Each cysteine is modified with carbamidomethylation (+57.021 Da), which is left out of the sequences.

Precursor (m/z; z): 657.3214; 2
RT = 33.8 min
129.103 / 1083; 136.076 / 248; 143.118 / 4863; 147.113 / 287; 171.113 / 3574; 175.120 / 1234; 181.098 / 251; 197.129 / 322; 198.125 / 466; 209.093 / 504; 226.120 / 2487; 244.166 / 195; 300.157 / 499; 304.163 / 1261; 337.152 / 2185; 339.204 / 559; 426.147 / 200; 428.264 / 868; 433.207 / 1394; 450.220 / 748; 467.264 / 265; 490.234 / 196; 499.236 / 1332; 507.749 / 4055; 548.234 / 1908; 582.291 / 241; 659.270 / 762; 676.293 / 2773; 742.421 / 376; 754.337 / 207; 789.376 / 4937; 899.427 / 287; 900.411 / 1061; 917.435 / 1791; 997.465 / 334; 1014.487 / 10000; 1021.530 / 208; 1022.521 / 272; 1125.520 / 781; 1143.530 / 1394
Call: AVEPQLQDEER - very strong, 99%
Molecular formula: C54H88N16O22 | Error: +1.8 ppm | Matched intensity: 87% | Bonds covered: 9 of 10 | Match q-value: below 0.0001 | From protein: Phospholipid transfer protein (LOC113937301, A0A6J2F7R4) | Taxon: Zalophus californianus | Residues the ladder does not order: A1-V2
Peak labels: 175.120 is y1 +R, 304.163 is y2 +E, 433.207 is y3 +E, 548.234 is y4 +D, 676.293 is y5 +Q, 789.376 is y6 +L, 917.435 is y7 +Q, 1014.487 is y8 +P, 507.749 is y8^2, 1143.530 is y9 +E, 171.113 is b2 +AV, 300.157 is b3 +E, 659.270 is y5-17, 899.427 is y7-18, 900.411 is y7-17, 450.220 is y7-18^2, 997.465 is y8-17, 499.236 is y8-17^2, 1125.520 is y9-18, 143.118 is a2, 198.125 is internal PQ-28, 226.120 is internal PQ, 339.204 is internal PQL, 467.264 is internal PQLQ, 582.291 is internal PQLQD

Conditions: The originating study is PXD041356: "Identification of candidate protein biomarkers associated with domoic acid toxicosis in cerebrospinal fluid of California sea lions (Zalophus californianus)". The material is from Zalophus californianus. Conditions of this sample: material: cerebrospinal fluid; setting: stranded animals in rehabilitation, collected post-mortem. The proteins were cleaved with trypsin. Instrument | Orbitrap Fusion Lumos.